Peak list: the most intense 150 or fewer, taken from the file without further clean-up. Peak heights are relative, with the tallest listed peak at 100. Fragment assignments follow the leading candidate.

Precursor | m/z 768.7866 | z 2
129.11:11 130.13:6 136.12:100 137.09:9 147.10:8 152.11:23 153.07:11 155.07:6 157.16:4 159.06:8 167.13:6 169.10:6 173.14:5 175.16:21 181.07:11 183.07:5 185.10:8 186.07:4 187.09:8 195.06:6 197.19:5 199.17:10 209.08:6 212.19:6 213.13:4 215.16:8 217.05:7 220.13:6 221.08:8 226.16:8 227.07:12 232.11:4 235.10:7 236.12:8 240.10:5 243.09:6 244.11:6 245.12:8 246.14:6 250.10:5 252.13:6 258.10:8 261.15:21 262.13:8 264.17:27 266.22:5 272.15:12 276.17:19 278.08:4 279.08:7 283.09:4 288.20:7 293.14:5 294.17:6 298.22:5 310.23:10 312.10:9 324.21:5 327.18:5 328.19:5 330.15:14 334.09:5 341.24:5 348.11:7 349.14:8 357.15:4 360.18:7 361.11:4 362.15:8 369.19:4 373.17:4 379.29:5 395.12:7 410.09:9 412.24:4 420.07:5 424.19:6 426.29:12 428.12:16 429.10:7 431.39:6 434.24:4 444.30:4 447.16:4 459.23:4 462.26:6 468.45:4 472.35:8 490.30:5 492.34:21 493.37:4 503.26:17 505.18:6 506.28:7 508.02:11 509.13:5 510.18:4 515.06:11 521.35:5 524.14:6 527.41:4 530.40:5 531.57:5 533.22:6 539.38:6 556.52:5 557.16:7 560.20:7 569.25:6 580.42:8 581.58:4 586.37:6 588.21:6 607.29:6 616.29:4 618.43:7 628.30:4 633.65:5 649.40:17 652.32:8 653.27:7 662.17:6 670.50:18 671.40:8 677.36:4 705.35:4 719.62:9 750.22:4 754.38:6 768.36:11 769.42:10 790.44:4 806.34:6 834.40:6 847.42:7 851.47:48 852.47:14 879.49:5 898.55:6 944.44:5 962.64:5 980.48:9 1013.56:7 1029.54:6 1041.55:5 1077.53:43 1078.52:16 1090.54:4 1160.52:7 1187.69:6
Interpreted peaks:
157.16,y1-H2O
175.16,y1
181.07,b2-H3PO4
261.15,b2-H2O
276.17,y2
279.08,b2
362.15,b3-H3PO4
426.29,y7^2+
459.23,b4-H3PO4
492.34,y4
493.37,y4 13C
557.16,b4
588.21,b5-H3PO4
607.29,y5
754.38,y6
834.40,y7-NH3
851.47,y7
852.47,y7 13C
980.48,y8
1077.53,y9
1078.52,y9 13C
1160.52,y10-H3PO4
Top candidate: T[Phospho]PT[Phospho]PEPFDSETR 99%
Mods: phosphorylation on T1 and phosphorylation on T3 | Calculated mass: 1535.5582 Da | Intensity explained: 23% | Protein: Nuclear receptor-binding protein 2 (Nrbp2, Q91V36) | Position in protein: 407-418 | Precursor neutral mass: 1535.559 Da | Order not shown by the fragments: T1-P2, S9-E10

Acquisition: The sample comes from Mus musculus. Acquisition instrument: Orbitrap Fusion Lumos. Fragment m/z values are accurate only to about 0.5.